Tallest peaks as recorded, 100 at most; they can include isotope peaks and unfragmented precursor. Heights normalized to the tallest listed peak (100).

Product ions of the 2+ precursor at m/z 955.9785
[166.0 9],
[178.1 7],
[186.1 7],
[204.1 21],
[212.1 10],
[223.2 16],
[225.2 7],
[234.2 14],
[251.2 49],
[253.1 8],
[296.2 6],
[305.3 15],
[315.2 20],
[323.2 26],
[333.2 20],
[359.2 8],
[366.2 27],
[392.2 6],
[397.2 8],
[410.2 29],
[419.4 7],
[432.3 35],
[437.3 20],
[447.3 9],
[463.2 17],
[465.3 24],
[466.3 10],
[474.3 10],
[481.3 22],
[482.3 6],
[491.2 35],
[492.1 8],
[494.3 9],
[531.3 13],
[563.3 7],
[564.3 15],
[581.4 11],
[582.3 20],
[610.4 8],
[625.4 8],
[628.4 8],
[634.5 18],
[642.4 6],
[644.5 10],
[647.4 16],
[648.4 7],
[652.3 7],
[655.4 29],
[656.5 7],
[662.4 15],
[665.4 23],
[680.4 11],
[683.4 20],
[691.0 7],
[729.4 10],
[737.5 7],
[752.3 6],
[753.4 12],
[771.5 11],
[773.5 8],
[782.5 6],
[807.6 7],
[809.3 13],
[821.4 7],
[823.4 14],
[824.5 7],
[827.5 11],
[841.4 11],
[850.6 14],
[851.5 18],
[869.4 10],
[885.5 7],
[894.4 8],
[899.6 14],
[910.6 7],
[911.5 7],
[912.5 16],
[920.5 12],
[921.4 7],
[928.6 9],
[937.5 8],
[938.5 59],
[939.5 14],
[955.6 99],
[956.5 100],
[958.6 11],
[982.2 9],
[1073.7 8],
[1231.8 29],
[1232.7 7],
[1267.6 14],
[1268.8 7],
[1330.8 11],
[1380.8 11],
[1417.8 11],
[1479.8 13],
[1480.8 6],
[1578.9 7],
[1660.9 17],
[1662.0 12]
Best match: LHDQSVGTDGQELVVEGK
Est. probability: 0.99
From protein: Uncharacterized protein (Tb10.61.2220, Q388F3) | Organism: Trypanosoma brucei | Neutral mass: 1909.942 Da
Annotation: 186.1 (y2-18), 204.1 (y2), 223.2 (a2), 251.2 (b2), 315.2 (y3-18), 333.2 (y3), 366.2 (b3), 432.3 (y4), 494.3 (b4), 531.3 (y5), 563.3 (b5-18), 564.3 (b5-17), 581.4 (b5), 644.5 (y6), 652.3 (a6), 662.4 (b6-18), 680.4 (b6), 691.0 (b13^2), 737.5 (b7), 773.5 (y7), 821.4 (b8-17), 899.6 (y17^2), 958.6 (y9), 1073.7 (y10), 1231.8 (y12), 1232.7 (y12 isotope), 1267.6 (b12), 1268.8 (b12 isotope), 1330.8 (y13), 1380.8 (b13), 1417.8 (y14), 1479.8 (b14), 1480.8 (b14 isotope), 1578.9 (b15), 1660.9 (y16), 1662.0 (y16 isotope)

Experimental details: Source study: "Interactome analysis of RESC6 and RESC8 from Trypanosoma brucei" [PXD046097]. The sample was taken from Trypanosoma brucei. Recorded for this sample: strain: procyclic form 29-13; material: mitochondrial extract; extract: streptavidin pulldown of biotinylated proteins; genotype: RESC8-TurboID, RESC14 RNAi. The proteins had been digested by trypsin. The instrument was Orbitrap Fusion Lumos, and the fragmentation method was HCD. The fragment scans are low resolution (about ±0.5 m/z).